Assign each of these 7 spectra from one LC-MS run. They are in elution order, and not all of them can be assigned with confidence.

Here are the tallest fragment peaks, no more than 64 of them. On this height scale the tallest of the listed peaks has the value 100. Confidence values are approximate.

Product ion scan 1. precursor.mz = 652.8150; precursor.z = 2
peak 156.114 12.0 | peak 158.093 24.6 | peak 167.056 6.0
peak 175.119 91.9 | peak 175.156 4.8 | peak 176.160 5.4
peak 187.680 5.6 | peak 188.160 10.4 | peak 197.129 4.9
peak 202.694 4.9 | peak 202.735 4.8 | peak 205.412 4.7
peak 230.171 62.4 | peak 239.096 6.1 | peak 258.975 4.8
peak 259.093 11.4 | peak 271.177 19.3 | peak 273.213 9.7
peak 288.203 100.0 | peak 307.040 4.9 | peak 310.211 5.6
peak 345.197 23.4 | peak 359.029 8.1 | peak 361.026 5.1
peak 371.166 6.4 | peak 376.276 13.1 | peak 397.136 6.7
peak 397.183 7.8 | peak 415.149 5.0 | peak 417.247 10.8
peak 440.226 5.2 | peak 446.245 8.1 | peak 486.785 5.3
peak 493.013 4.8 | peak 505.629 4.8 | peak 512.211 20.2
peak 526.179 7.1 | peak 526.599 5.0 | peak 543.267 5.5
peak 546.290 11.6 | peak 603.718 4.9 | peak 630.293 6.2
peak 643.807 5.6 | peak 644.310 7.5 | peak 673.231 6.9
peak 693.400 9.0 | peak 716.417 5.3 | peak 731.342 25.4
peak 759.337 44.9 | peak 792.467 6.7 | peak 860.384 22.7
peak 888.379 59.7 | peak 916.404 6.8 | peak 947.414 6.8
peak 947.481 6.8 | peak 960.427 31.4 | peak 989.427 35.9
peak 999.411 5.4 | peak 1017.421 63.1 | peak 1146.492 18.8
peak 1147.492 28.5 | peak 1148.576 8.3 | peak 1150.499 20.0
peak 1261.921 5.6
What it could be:
1. (+229.16)-DTD(-18.01)SEEEIR (0.60)
2. (+229.16)-DTDS(-18.01)EEEIR (0.20)
3. (+229.16)-DTDSE(-18.01)EEIR (0.10)
Neutral mass: 1303.615 Da
Peak labels (top candidate): y1 = 175.119, y2 = 288.203, y3 = 417.247, y4 = 546.290, y8 = 960.427, b1 = 345.197, b2 = 446.245, b3 = 543.267, b4 = 630.293, b5 = 759.337, b6 = 888.379, b7 = 1017.421, y1-17 = 158.093, y2-17 = 271.177, b7-18 = 999.411, a5 = 731.342, a6 = 860.384, a7 = 989.427, parent-18(2+) = 643.807, internal EE = 259.093, internal TD(-18.01)SE = 415.149, whole tag = 230.171, parent-18(2+) isotope = 644.310

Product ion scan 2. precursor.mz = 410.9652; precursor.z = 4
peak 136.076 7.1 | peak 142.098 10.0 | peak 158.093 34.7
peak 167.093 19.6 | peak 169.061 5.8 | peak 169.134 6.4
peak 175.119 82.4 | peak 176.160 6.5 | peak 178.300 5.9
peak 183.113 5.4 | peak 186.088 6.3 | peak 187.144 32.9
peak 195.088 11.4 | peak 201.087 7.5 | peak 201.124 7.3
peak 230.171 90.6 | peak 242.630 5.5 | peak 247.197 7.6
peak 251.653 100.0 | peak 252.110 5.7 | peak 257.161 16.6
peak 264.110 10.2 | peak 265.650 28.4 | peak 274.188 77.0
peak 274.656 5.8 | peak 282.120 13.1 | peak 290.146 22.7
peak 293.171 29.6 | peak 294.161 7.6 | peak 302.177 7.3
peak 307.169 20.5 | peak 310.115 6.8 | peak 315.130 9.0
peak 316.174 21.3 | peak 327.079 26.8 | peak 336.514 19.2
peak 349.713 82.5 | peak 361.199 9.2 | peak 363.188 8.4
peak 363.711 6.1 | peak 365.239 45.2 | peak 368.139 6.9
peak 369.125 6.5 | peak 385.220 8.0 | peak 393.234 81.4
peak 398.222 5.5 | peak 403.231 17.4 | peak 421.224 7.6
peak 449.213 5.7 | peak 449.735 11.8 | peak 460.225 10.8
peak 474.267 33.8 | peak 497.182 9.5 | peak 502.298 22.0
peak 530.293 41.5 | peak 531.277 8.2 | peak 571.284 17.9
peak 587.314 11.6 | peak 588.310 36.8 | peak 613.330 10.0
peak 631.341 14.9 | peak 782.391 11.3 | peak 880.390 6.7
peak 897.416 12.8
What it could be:
1. (+229.16)-YHTIN(+0.98)GHNAEVR (0.99)
Modifications: a TMT 6/10/11-plex tag on the N-terminus and deamidation on N5; Monoisotopic mass: 1639.8270 Da; Precursor mass error: +2.9 ppm; Share of listed intensity explained: 63%; Cleavages seen: 11 of 11; Neutral mass: 1639.832 Da; Order not fixed by the main ion series: none
Peak labels: y1 = 175.119, y2 = 274.188, y3 = 403.231, y4 = 474.267, y5 = 588.310, y6(2+) = 363.188, y7 = 782.391, y8 = 897.416, y8(2+) = 449.213, b1 = 393.234, b2 = 530.293, b2(2+) = 265.650, b3 = 631.341, b3(2+) = 316.174, y1-17 = 158.093, y2-17 = 257.161, y3-18 = 385.220, y5-17 = 571.284, y8-17 = 880.390, b3-18 = 613.330, b3-18(2+) = 307.169, b4-18(2+) = 363.711, b5-18(2+) = 421.224, b6-18(2+) = 449.735, a1 = 365.239, a2 = 502.298, internal GH-28 = 167.093, internal NA = 186.088, internal GH = 195.088, internal AE = 201.087, internal HN = 252.110, internal N(+0.98)GH = 310.115, internal NAE = 315.130, imm(Y) = 136.076, whole tag = 230.171

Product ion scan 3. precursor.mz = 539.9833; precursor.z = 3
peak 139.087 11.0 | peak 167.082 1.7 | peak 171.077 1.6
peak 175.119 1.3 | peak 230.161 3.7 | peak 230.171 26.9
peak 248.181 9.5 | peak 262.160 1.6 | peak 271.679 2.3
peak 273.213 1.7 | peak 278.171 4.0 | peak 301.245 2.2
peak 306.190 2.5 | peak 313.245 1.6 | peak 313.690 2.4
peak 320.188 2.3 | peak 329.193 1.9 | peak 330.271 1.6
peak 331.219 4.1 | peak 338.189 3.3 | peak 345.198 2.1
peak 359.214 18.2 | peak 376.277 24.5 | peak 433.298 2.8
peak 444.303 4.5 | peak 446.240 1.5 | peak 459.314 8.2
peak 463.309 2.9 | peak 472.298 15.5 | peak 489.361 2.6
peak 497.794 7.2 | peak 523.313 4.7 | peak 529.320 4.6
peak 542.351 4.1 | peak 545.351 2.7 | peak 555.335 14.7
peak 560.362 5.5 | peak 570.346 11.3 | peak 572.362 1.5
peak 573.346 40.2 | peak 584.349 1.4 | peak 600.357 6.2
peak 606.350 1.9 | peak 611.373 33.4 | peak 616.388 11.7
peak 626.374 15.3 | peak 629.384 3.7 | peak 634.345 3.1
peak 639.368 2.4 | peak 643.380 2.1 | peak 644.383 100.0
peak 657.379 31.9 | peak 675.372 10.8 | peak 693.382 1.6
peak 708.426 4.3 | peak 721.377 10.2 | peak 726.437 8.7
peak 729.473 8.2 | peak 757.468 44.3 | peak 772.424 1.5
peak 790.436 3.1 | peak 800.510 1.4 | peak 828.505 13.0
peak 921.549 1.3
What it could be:
1. (+229.16)-EITALAPS(-18.01)TM(+15.99)K(+229.16) (0.50)
2. (+229.16)-EITALAPST(-18.01)M(+15.99)K(+229.16) (0.40)
Neutral mass: 1616.928 Da
Peak labels (top candidate): y1 = 376.277, y2 = 523.313, y2(2+) = 262.160, y4 = 693.382, y5 = 790.436, b1 = 359.214, b2 = 472.298, b3 = 573.346, b4 = 644.383, b5 = 757.468, b6 = 828.505, y2-64 = 459.314, y2-64(2+) = 230.161, y3-64 = 560.362, y3-18 = 606.350, y4-64 = 629.384, y4-18 = 675.372, y4-18(2+) = 338.189, y5-64 = 726.437, y5-18 = 772.424, b3-18 = 555.335, b4-18 = 626.374, a1 = 331.219, a2 = 444.303, a3 = 545.351, a4 = 616.388, a5 = 729.473, a6 = 800.510, internal PS(-18.01)-28 = 139.087, internal PS(-18.01) = 167.082, internal S(-18.01)T = 171.077, whole tag = 230.171

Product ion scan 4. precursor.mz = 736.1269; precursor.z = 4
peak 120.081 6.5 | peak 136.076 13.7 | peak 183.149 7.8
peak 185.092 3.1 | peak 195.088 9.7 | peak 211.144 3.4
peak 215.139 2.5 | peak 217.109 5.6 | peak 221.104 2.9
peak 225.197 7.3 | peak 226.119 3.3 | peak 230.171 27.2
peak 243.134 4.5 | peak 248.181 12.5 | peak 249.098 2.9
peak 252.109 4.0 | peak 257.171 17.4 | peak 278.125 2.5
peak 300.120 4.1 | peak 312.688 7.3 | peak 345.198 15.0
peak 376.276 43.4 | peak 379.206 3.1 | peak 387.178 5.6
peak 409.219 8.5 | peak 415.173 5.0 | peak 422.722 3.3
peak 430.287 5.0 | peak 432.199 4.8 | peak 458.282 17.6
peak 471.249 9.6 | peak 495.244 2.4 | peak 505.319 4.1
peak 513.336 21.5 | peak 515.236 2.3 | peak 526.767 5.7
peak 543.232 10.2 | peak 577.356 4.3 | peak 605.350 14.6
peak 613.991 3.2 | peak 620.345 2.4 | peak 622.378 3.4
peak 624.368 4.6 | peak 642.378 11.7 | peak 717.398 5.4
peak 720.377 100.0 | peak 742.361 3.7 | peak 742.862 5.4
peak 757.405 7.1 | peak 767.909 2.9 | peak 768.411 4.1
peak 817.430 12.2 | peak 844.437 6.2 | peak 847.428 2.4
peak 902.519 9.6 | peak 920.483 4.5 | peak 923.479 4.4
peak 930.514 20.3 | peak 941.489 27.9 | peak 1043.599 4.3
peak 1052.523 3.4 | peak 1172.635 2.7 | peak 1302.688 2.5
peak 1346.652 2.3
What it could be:
1. (+229.16)-DLFDPIIEERHGGYQPSDEHK(+229.16) as its M+1 isotope (0.60)
2. (+229.16)-DLFDPIIEERHGGYQ(+0.98)PSDEHK(+229.16) (0.30)
Neutral mass: 2940.478 Da (M+1 peak)
Peak labels (top candidate): y1 = 376.276, y2 = 513.336, y2(2+) = 257.171, y3 = 642.378, y4 = 757.405, y4(2+) = 379.206, y5 = 844.437, y5(2+) = 422.722, y6 = 941.489, y6(2+) = 471.249, y10 = 1346.652, y11(2+) = 742.361, y11(3+) = 495.244, b1 = 345.198, b2 = 458.282, b3 = 605.350, b4 = 720.377, b5 = 817.430, b6 = 930.514, b7 = 1043.599, b8 = 1172.635, y3-18 = 624.368, y3-18(2+) = 312.688, y6-18 = 923.479, y7-17 = 1052.523, y7-17(2+) = 526.767, a2 = 430.287, a3 = 577.356, a6 = 902.519, internal PI-28 = 183.149, internal PS = 185.092, internal HG = 195.088, internal PI = 211.144, internal IE-28 = 215.139, internal QP = 226.119, internal IE = 243.134, internal HGG = 252.109, internal PSD = 300.120, internal HGGY = 415.173, imm(F) = 120.081, imm(Y) = 136.076, whole tag = 230.171, y11(2+) isotope = 742.862

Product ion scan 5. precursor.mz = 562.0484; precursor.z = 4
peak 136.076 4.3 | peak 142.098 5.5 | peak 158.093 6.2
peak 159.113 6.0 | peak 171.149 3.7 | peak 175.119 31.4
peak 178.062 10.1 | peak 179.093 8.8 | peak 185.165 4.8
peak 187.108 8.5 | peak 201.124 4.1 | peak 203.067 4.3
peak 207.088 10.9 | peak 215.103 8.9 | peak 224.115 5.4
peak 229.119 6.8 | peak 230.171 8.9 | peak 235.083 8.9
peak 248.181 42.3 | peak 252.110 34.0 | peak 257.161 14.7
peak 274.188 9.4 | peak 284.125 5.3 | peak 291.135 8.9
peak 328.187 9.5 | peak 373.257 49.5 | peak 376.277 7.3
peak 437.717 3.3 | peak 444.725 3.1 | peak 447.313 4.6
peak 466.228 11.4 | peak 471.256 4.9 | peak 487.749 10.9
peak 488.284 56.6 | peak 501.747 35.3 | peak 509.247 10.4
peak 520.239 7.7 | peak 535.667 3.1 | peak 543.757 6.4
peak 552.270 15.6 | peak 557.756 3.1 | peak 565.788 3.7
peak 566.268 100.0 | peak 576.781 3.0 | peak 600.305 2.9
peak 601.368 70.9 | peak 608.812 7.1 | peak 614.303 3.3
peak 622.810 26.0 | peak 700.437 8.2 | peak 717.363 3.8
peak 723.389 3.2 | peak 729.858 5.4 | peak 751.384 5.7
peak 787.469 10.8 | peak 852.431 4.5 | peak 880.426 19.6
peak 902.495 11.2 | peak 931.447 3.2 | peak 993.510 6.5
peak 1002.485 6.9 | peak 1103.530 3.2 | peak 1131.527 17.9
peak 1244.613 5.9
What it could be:
1. (+229.16)-GH(+57.02)YTEGAELVDSVLDVVR (0.60)
2. (+229.16)-GHYTE(+57.02)GAELVDSVLDVVR (0.10)
Neutral mass: 2244.164 Da
Peak labels (top candidate): y1 = 175.119, y2 = 274.188, y3 = 373.257, y4 = 488.284, y5 = 601.368, y6 = 700.437, y7 = 787.469, y8 = 902.495, b5(2+) = 437.717, b6 = 931.447, b6(2+) = 466.228, b7 = 1002.485, b7(2+) = 501.747, b8 = 1131.527, b8(2+) = 566.268, b9 = 1244.613, b9(2+) = 622.810, b11(2+) = 729.858, y1-17 = 158.093, y2-17 = 257.161, y4-17 = 471.256, a8 = 1103.530, internal SV-28 = 159.113, internal SV = 187.108, internal LD-28 = 201.124, internal DS = 203.067, internal VD = 215.103, internal LD = 229.119, internal LVD = 328.187, imm(Y) = 136.076, whole tag = 230.171

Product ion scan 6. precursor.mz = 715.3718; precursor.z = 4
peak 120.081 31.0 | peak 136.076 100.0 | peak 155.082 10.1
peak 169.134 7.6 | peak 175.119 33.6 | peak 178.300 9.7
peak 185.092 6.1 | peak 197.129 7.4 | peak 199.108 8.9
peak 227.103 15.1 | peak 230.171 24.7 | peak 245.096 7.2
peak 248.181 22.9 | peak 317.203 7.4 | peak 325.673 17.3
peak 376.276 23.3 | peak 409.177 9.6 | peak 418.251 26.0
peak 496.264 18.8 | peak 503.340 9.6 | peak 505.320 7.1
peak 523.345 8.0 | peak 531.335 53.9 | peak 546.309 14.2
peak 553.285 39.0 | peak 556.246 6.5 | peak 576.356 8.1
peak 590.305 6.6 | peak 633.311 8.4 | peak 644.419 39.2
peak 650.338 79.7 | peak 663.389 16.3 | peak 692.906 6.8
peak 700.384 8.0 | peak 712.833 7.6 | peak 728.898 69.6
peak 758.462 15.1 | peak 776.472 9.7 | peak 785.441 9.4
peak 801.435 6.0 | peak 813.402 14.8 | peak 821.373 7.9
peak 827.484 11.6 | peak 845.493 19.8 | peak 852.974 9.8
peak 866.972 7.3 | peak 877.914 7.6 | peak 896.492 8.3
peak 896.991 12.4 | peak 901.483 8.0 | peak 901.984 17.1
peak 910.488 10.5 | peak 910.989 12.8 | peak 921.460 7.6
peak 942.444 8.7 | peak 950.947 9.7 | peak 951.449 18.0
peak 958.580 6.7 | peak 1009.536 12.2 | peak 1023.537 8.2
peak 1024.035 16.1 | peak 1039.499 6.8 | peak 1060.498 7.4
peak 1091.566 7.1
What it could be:
1. (+229.16)-STLINSLFLTDLYSPEYPGPSHR + a sodium ion in place of a proton (+21.982 Da) (site open) (0.90)
Neutral mass: 2857.458 Da
Peak labels: y1 = 175.119, y4 = 496.264, y5 = 553.285, y6 = 650.338, y6(2+) = 325.673, y7 = 813.402, y8 = 942.444, y9 = 1039.499, y16(2+) = 950.947, b1 = 317.203, b2 = 418.251, b3 = 531.335, b4 = 644.419, b5 = 758.462, b6 = 845.493, b7 = 958.580, y6-17 = 633.311, b6-18 = 827.484, a3 = 503.340, internal PG = 155.082, internal SP = 185.092, internal PE-28 = 199.108, internal PE = 227.103, imm(F) = 120.081, imm(Y) = 136.076, whole tag = 230.171, y16(2+) isotope = 951.449

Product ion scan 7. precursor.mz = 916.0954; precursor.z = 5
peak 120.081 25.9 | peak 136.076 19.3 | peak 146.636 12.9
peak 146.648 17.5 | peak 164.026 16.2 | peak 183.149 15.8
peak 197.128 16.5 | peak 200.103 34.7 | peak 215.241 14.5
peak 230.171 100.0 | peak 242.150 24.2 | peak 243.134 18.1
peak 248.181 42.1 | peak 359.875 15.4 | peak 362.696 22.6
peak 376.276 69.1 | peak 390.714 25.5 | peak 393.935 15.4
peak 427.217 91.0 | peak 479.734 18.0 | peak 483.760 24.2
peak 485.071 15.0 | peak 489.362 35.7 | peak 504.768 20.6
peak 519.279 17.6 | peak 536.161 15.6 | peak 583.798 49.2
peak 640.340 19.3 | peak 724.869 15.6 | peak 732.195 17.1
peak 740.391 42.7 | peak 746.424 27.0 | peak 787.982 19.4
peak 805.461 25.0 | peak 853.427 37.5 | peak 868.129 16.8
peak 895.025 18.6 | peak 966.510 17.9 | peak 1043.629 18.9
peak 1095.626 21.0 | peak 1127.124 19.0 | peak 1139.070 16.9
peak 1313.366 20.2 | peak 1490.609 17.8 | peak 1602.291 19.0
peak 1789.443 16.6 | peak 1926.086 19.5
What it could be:
1. (+229.16)-VHEEEIAELQAQIQYAQISVEM(+15.99)DVSSK(+229.16)PDLSAALK(+229.16) as its M+3 isotope (0.60)
2. (+229.16)-VHEEEIAELQ(+0.98)AQIQYAQISVEM(+15.99)DVSSK(+229.16)PDLSAALK(+229.16) as its M+2 isotope (0.15)
3. (+229.16)-VHEEEIAELQAQIQ(+0.98)YAQISVEM(+15.99)DVSSK(+229.16)PDLSAALK(+229.16) as its M+2 isotope (0.05)
4. (+229.16)-VHEEEIAELQAQIQYAQ(+0.98)ISVEM(+15.99)DVSSK(+229.16)PDLSAALK(+229.16) as its M+2 isotope (0.05)
Neutral mass: 4575.441 Da (M+3 peak)
Peak labels (top candidate): y1 = 376.276, y2 = 489.362, y8 = 1043.629, y11(2+) = 787.982, y13(2+) = 895.025, b4(2+) = 362.696, b5 = 853.427, b5(2+) = 427.217, b6 = 966.510, b6(2+) = 483.760, b7(2+) = 519.279, b8(2+) = 583.798, b9(2+) = 640.340, imm(Y) = 136.076, whole tag = 230.171

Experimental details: The origin of the sample is Mus musculus. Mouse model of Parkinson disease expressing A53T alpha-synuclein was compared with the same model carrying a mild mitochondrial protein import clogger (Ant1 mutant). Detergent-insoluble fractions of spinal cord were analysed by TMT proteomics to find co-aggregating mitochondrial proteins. Conditions of this sample: material: spinal cord, Triton X-100 insoluble fraction; extract: 0.5% Triton X-100 insoluble fraction. Digestion enzyme: trypsin. Spectrometer: Orbitrap Fusion Lumos.